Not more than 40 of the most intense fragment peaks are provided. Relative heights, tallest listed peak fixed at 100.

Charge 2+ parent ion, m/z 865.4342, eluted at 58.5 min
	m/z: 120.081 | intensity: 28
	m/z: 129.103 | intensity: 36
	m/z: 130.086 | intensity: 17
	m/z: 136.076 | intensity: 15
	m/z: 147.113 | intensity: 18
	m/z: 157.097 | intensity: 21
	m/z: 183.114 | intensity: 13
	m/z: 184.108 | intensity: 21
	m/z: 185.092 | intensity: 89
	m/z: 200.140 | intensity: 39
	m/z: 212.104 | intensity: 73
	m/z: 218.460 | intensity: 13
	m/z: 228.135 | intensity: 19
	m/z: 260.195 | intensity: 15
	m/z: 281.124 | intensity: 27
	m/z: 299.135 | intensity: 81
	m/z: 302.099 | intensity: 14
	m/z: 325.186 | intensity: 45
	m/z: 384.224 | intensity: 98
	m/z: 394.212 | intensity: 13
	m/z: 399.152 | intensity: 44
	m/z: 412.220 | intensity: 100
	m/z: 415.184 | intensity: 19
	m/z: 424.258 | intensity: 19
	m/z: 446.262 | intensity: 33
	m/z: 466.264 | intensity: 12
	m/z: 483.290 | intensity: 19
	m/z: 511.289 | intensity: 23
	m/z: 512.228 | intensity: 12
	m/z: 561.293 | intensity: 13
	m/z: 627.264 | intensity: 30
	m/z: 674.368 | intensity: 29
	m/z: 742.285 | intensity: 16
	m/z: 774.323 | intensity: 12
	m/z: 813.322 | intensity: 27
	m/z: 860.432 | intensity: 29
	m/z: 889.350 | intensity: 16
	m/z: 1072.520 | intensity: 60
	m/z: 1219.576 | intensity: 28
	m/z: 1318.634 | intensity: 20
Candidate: SPNIVFPDADLDDAIK (confidence 99%)
Modifications: none
Molecular formula: C77H120N18O27
Explained intensity: 89%
Bonds covered: 11 of 15
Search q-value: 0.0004
Order not shown by the fragments: S1-P2, P7-D8, A9-D10, D13-A14
Matched peaks:
147.113  y1
260.195  y2
446.262  y4
561.293  y5
674.368  y6
860.432  y8
1072.520  y10
1219.576  y11
1318.634  y12
185.092  b2
299.135  b3
412.220  b4
511.289  b5
129.103  y1-18
130.086  y1-17
281.124  b3-18
394.212  b4-18
157.097  a2
384.224  a4
483.290  a5
184.108  PN-28 internal
200.140  NI-28 internal
212.104  PN internal
228.135  NI internal
302.099  DAD internal
325.186  PNI internal
399.152  PDAD internal
415.184  DADL internal
424.258  PNIV internal
627.264  PDADLD internal
120.081  F immonium

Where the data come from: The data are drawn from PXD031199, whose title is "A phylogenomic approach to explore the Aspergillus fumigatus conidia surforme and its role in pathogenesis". Digestion protease: trypsin. Spectra from Q Exactive HF.